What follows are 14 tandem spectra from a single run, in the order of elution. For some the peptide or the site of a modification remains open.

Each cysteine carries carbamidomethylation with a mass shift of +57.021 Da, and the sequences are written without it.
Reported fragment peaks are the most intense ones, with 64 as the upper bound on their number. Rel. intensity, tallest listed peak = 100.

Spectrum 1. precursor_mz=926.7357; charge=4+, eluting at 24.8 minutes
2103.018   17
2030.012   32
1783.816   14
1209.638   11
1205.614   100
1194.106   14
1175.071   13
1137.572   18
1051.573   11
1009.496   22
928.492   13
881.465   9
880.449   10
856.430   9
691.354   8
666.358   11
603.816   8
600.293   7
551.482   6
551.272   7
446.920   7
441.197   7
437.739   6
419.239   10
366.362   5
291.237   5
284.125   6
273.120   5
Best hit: no reliable match

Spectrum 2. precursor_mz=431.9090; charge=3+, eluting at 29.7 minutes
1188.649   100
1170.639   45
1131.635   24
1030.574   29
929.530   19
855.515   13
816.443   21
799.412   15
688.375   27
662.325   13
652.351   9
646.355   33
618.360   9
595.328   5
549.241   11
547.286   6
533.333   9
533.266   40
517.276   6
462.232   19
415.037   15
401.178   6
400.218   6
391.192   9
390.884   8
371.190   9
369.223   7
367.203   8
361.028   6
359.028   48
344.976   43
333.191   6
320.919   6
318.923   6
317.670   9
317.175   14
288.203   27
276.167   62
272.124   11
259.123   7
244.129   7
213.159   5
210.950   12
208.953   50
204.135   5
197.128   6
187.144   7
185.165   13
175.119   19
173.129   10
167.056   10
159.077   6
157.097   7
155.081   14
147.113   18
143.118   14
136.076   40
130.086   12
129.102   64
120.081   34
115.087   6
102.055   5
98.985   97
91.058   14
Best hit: YNRDLVATTLK (likely)
Peak labels: 129.102 is y1-H2O | 130.086 is y1-NH3 | 136.076 is Imm-Y | 147.113 is y1 | 533.333 is y5 | 549.241 is b4 | 662.325 is b5
Probable co-eluting peptide: FKDGVVIAADTR (3+, m/z 431.24): 175.119 is y1 | 276.167 is y2 | 391.192 is y3 | 462.232 is y4 | 533.266 is y5 | 547.286 is b5 | 646.355 is b6

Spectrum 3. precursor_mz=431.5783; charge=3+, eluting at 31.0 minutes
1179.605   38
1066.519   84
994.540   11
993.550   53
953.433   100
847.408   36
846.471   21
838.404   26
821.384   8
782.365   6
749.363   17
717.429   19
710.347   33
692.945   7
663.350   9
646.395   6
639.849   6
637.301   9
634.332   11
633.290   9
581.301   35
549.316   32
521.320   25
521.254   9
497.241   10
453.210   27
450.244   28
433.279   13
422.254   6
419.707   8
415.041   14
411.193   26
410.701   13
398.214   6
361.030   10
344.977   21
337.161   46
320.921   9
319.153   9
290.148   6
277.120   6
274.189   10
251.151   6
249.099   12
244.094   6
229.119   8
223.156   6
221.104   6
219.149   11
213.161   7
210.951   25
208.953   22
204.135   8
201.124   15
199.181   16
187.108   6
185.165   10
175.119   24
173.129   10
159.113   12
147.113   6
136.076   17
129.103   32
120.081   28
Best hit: LSVFEANVASKK (very likely)
Modified residues: none
Calculated monoisotopic mass: 1291.7136 Da
Precursor error: -0.4 ppm
Bonds covered: 7 of 11
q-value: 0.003
Peak labels: 120.081 is Imm-F | 129.103 is y1-H2O | 147.113 is y1 | 173.129 is a2 | 201.124 is b2 | 433.279 is y4 | 646.395 is y6 | 717.429 is y7 | 846.471 is y8 | 993.550 is y9

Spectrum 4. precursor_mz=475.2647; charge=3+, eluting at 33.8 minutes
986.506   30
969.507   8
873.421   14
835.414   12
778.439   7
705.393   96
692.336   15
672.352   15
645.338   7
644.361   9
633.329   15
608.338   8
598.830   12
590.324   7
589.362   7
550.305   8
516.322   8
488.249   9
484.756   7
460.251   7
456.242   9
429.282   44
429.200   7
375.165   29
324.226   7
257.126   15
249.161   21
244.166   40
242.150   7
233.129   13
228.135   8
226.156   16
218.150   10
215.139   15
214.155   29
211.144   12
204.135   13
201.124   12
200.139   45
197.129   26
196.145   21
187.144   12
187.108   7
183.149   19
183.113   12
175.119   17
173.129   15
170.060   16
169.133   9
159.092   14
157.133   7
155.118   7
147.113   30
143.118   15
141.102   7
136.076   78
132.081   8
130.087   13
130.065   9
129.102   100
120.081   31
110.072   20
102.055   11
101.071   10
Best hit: unknown

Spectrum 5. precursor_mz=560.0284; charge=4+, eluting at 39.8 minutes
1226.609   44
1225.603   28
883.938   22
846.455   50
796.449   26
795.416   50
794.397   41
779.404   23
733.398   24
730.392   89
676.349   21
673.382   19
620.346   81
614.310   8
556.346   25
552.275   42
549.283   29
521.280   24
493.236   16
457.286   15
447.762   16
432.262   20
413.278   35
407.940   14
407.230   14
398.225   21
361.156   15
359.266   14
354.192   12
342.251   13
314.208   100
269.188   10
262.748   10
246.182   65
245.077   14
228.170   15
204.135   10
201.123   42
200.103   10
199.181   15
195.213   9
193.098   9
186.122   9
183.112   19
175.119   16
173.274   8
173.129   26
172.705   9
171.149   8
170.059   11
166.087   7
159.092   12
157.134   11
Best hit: not identified

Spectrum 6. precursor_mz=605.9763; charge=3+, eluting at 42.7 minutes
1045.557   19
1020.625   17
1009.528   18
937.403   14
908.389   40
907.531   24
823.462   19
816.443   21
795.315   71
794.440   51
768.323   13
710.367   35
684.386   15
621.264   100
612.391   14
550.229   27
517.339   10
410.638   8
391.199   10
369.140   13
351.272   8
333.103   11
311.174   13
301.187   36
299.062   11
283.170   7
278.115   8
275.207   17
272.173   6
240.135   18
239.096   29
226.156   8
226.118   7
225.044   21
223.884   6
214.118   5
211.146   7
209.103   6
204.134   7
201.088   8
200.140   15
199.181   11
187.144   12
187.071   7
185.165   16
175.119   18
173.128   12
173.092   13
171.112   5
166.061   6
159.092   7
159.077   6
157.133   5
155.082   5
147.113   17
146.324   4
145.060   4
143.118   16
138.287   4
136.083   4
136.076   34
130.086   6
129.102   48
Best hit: unknown

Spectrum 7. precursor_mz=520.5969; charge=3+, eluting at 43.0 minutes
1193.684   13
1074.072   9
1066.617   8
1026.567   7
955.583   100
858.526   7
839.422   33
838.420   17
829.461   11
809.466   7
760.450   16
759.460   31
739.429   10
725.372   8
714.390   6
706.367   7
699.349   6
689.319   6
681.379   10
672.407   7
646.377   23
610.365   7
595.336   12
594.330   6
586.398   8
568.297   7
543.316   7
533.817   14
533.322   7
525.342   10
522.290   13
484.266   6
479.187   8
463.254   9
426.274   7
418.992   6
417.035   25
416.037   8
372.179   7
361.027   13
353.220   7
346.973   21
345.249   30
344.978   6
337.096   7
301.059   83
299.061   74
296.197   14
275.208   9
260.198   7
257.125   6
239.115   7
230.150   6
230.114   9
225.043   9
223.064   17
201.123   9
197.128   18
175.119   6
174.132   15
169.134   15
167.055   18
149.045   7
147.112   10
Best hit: none found

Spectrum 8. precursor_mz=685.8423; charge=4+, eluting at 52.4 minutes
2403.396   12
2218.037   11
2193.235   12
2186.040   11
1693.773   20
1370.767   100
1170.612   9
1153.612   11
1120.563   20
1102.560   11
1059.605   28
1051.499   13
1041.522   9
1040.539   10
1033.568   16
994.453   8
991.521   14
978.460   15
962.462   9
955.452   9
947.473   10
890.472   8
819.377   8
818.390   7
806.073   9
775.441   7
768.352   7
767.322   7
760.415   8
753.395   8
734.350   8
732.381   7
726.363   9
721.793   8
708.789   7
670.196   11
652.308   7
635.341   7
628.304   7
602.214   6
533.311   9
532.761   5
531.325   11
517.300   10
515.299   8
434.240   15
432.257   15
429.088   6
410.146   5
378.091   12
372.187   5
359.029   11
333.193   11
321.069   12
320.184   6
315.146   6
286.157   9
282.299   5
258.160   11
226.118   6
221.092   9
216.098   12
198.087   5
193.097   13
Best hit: none found

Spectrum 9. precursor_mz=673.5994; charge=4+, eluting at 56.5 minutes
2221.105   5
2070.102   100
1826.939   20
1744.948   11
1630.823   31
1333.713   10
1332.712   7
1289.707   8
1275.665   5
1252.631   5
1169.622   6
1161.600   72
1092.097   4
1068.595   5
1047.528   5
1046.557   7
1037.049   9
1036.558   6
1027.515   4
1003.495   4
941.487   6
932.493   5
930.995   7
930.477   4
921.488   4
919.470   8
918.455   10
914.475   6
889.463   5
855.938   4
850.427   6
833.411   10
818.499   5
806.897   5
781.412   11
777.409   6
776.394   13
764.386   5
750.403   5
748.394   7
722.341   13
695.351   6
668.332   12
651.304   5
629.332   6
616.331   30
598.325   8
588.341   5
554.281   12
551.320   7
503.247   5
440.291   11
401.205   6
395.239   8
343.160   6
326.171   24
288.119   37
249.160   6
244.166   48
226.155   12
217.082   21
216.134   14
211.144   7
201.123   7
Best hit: no confident match
Part of the spectrum fits: SKSEALPLDLDNIKPMDHLQPVPK (4+, m/z 672.11): 216.134 is b2 | 244.166 is y2 | 503.247 is b5 | 616.331 is b6 | 1289.707 is y11 | 1744.948 is y15 | 2070.102 is y18

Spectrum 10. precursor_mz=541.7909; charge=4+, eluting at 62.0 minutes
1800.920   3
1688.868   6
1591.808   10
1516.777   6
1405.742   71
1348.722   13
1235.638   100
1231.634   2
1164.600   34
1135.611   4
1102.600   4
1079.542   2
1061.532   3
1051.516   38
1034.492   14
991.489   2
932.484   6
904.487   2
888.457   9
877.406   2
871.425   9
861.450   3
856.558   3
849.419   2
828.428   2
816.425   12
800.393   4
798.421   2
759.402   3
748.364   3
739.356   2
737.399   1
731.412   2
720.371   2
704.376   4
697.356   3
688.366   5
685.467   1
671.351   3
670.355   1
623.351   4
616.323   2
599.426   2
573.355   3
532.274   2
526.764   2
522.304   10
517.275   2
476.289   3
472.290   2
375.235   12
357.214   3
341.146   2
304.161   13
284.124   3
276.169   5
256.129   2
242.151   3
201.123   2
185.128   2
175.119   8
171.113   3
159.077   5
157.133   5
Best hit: no reliable match

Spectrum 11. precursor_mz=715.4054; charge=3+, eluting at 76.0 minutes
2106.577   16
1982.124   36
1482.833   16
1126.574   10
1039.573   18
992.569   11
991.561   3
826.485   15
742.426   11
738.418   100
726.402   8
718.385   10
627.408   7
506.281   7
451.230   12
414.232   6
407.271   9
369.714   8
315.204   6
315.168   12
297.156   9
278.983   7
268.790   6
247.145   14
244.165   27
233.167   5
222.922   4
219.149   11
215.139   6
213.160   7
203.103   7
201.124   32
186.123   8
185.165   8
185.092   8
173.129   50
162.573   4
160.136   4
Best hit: unknown

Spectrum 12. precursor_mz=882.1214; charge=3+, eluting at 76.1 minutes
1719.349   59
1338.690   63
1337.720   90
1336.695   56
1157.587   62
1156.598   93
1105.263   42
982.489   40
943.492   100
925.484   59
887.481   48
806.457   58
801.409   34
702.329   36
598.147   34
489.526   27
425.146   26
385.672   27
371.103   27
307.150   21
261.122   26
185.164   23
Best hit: YPWISRGDLWTLGGVAAVQESGGPK (toss-up)
Peak labels: 261.122 is b2 | 702.329 is y7 | 801.409 is y8 | 925.484 is y10-H2O | 943.492 is y10 | 1156.598 is y13

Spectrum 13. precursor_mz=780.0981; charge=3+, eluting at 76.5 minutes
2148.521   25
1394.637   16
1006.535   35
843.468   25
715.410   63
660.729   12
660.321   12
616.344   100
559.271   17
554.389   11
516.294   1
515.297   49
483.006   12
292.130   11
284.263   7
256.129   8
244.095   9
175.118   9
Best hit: VKFPGVLVYSEIYQVTGPVSR (very likely)
Modified residues: none
Calculated monoisotopic mass: 2337.2733 Da
Precursor error: -0.3 ppm
Bonds covered: 6 of 20
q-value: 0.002
Peak labels: 175.118 is y1 | 256.129 is int TGP | 292.130 is int YQ | 515.297 is y5 | 616.344 is y6 | 715.410 is y7 | 843.468 is y8 | 1006.535 is y9

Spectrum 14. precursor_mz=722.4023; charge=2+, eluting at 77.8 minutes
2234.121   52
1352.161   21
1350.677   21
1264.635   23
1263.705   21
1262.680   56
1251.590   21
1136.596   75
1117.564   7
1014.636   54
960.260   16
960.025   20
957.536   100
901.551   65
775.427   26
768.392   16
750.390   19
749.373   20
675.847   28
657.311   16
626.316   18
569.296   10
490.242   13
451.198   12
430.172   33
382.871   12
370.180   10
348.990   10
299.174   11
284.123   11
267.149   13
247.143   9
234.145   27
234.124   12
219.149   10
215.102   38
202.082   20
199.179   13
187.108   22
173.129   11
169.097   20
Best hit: none found

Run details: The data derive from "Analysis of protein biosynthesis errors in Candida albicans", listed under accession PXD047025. This one is from Candida albicans. The sample: strain: T0; genotype: wild type; material: cells; medium: YPD; time: exponential phase (OD 1.0-1.5). The digestion used trypsin. What were the spectra measured on? Q Exactive.